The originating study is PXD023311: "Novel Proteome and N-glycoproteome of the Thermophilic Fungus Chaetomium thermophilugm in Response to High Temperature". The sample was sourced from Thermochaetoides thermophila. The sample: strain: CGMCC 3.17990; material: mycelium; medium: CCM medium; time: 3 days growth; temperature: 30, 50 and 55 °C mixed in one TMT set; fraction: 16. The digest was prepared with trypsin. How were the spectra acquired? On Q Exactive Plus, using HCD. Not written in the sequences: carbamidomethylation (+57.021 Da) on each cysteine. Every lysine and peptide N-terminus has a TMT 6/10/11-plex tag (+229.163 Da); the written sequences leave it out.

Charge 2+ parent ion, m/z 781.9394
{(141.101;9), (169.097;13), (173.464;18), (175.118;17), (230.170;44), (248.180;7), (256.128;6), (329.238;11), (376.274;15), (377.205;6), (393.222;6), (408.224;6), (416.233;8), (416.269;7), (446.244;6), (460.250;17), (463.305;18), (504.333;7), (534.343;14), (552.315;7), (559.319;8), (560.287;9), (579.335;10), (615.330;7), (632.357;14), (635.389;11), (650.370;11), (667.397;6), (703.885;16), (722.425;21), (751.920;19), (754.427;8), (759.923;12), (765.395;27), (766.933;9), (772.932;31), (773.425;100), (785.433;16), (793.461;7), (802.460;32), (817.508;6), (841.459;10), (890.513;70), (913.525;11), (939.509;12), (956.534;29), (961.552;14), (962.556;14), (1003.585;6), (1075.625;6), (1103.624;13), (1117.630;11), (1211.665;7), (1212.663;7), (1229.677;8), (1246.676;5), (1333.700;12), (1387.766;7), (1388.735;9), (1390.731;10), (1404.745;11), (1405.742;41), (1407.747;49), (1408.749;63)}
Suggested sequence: SENWKPSTR
Confidence: very high
Chemical formula: C63[13C]8H113N17[15N]2O20 | Calculated monoisotopic mass: 1561.8618 Da | Precursor mass error: +1.5 ppm | Intensity explained: 28% | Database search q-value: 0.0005 | Taxon: Chaetomium thermophilum | Observed mass: 1561.864 Da | Order not shown by the fragments: P6-T8
Fragment annotation: 175.118 is y1+ | 460.250 is y4+ | 817.508 is y5+ | 1003.585 is y6+ | 1117.630 is y7+ | 559.319 is y7++ | 1246.676 is y8+ | 446.244 is b2+ | 560.287 is b3+ | 1103.624 is b5+ | 552.315 is b5++ | 615.330 is y8-NH3++ | 1075.625 is a5+ | 772.932 is precursor-H2O++ | 773.425 is precursor-NH3++ | 230.170 is cleaved tag